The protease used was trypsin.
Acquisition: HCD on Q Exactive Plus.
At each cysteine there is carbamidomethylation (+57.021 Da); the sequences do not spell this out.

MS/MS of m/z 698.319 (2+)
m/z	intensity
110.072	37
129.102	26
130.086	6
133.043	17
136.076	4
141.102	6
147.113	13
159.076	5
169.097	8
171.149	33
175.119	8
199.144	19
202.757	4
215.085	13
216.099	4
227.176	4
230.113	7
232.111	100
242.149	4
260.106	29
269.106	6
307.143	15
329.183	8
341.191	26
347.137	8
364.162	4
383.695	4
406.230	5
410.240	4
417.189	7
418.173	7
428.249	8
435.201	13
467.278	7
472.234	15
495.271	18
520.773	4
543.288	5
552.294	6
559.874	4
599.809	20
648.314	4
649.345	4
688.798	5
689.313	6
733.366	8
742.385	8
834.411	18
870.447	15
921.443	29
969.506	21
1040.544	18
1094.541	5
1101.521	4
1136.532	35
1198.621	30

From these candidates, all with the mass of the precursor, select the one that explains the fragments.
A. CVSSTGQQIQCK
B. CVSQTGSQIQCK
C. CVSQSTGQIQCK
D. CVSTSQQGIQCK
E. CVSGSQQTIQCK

C
Matches among the b and y ions: 6 for A, 7 for B, 9 for C, 7 for D and 7 for E.

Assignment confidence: secure
Annotation: 129.102 y1-H2O+, 130.086 y1-NH3+, 133.043 a1+, 147.113 y1+, 159.076 internal TG, 216.099 internal SQ, 232.111 a2+, 242.149 internal QI, 260.106 b2+, 307.143 y2+, 347.137 b3+, 417.189 y3-H2O+, 418.173 y3-NH3+, 435.201 y3+, 689.313 p-H2O++, 733.366 y6+, 834.411 y7+, 921.443 y8+, 1136.532 y10+